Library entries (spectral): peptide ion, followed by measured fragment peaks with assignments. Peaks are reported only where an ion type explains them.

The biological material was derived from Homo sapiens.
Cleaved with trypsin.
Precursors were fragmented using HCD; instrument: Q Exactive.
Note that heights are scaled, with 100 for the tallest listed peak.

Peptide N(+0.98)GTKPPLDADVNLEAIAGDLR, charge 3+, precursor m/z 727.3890
  175.121 (34) y1+
  288.206 (100) y2+
  384.189 (13) b4-H2O+
  460.253 (33) y4+
  496.746 (12) b10-H2O++
  531.289 (58) y5+
  603.297 (14) b12-H2O++
  644.371 (44) y6+
  715.408 (71) y7+
  844.462 (98) y8+
  852.439 (17) b17-NH3++
  895.442 (25) b9+
  957.534 (25) y9+
  1010.485 (78) b10+
  1071.590 (38) y10+
  1109.568 (29) b11+
  1223.606 (28) b12+
Certainty: 0.95

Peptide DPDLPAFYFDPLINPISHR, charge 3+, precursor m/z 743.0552
  175.121 (16) y1+
  185.094 (12) a2+
  213.090 (29) b2+
  316.171 (31) internal-PAF
  328.117 (100) b3+
  399.216 (12) y3+
  441.199 (19) b4+
  479.234 (15) internal-PAFY
  609.353 (37) y5+
  648.418 (22) internal-PLINPI
  723.396 (46) y6+
  741.329 (28) internal-PAFYFD
  836.477 (20) y7+
  1046.620 (79) y9+
  1161.645 (28) y10+
  1308.736 (20) y11+
Certainty: 0.99

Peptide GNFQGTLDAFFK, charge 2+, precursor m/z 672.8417
  101.072 (14) immonium Q
  120.082 (100) immonium F
  129.104 (27) y1-H2O+
  130.088 (9) y1-NH3+
  147.116 (19) y1+
  155.048 (7) b2-NH3+
  172.074 (40) b2+
  186.089 (10) internal-QG
  215.142 (6) internal-TL
  294.187 (16) y2+
  302.118 (9) b3-NH3+
  319.145 (20) b3+
  441.252 (10) y3+
  512.295 (15) y4+
  627.314 (14) y5+
  740.394 (11) y6+
  823.432 (6) y7-H2O+
  824.443 (6) y7-NH3+
  841.460 (14) y7+
  880.461 (8) y8-H2O+
  898.477 (68) y8+
  1008.503 (10) y9-H2O+
  1009.516 (31) y9-NH3+
  1026.517 (9) y9+
Certainty: 0.99